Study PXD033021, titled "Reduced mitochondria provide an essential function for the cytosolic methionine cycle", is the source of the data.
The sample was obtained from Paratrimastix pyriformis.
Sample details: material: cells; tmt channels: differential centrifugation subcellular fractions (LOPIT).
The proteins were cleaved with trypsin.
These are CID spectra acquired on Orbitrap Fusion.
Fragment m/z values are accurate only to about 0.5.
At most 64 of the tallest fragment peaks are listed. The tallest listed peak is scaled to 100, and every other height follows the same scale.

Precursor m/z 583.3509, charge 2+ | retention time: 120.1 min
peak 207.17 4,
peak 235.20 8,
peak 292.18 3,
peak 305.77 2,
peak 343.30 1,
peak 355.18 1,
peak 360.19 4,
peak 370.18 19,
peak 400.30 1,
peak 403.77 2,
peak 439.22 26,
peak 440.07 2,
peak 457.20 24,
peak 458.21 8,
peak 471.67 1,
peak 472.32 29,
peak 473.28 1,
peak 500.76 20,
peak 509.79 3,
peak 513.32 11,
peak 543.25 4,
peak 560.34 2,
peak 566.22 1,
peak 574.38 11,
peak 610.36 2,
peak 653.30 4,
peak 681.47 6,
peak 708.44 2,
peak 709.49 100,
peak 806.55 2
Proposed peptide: [TMT6plex]-LGLPVPHGF (50%) or [TMT6plex]-IGLPVPHGF (50%)
Mass alone cannot separate the I and L versions.
Neutral mass: 1164.687 Da
Ion assignments, assuming the first: 709.49 = b5; 472.32 = b7 2+; 439.22 = y4-H2O; 457.20 = y4; 500.76 = b8 2+; 513.32 = b3; 574.38 = precursor-H2O 2+; 458.21 = y4 isotope; 681.47 = a5; 653.30 = y6; 360.19 = y3; 440.07 = y4-H2O isotope; 806.55 = b6; 610.36 = b4; 400.30 = b2